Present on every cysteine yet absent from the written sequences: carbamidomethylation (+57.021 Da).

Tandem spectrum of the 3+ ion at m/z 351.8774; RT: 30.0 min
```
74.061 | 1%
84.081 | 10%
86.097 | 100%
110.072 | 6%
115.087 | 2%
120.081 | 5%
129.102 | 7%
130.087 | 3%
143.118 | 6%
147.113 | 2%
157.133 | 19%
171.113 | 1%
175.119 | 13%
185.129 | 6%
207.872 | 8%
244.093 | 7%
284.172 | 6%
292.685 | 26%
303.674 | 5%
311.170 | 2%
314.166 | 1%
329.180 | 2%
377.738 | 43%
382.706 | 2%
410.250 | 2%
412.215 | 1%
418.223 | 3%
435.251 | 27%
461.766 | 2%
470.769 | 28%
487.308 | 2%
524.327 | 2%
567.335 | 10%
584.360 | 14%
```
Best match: LADGLPGVRR
Assignment confidence: 0.99
Mods: none; Precursor mass error: +1.2 ppm; Cleavages seen: 6 of 9; Precursor neutral mass: 1052.610 Da; Stretches of unproven order: G4-L5, G7-R9
Labelled peaks:
- 86.097: immonium L/I
- 377.738: y7(2+)
- 470.769: y9(2+)
- 435.251: y8(2+)
- 292.685: y5(2+)
- 157.133: a2
- 584.360: y5
- 175.119: y1
- 567.335: y5-NH3
- 244.093: internal ADG
- 185.129: b2
- 284.172: y5-NH3(2+)
- 143.118: internal GL-CO
- 410.250: internal PGVR
- 487.308: y4
- 461.766: y9-H2O(2+)
- 171.113: internal GL

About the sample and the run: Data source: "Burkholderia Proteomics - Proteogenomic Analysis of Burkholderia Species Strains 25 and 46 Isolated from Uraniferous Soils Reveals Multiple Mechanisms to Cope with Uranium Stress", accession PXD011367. The sample comes from Burkholderia sp. H5.7(2011). Conditions of this sample: strain: SRS-46; genome: SAMN08567954; material: cells; treatment: untreated (no uranium); dose: 0 µM uranium; time: 1 day; medium: 4 M medium with 0.04% yeast extract. Enzymatic digestion was performed using trypsin. Instrument = Q Exactive.